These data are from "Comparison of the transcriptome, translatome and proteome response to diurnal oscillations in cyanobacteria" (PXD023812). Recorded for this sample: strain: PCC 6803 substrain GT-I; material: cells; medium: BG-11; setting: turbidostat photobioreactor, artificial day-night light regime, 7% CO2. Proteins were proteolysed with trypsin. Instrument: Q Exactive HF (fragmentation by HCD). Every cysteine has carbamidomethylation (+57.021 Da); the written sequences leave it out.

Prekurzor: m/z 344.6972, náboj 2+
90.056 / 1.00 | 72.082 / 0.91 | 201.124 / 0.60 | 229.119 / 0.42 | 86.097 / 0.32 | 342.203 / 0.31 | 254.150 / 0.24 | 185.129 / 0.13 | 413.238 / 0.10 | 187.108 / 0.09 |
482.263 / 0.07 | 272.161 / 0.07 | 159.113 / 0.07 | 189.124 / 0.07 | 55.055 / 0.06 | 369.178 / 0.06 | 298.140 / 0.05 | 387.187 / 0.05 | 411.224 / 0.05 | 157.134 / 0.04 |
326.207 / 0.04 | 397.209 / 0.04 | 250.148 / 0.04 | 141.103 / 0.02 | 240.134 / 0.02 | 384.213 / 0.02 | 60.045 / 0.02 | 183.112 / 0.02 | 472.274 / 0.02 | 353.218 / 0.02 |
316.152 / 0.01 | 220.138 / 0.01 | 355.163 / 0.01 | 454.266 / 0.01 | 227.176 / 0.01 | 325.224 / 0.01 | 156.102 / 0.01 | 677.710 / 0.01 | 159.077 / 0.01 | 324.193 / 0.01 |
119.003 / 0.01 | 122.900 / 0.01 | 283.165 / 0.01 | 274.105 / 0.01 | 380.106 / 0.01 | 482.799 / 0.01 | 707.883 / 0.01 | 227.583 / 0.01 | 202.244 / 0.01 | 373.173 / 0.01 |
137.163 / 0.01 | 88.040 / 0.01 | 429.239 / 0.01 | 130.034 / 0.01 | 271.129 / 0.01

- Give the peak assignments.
  90.056 y1 | 189.124 y2 | 229.119 b2 | 342.203 b3 | 413.238 b4 | 324.193 b3-H2O | 482.263 b5-H2O | 88.040 a1 | 201.124 a2 | 157.134 internal LA-CO | 159.077 internal AS | 159.113 internal SV-CO | 185.129 internal LA | 187.108 internal SV | 227.176 internal IL | 254.150 internal LAS-H2O | 272.161 internal LAS | 60.045 immonium S | 72.082 immonium V | 86.097 immonium L/I

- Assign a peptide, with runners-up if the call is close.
  * DILASVA, 95%

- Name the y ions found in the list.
  y1 and y2.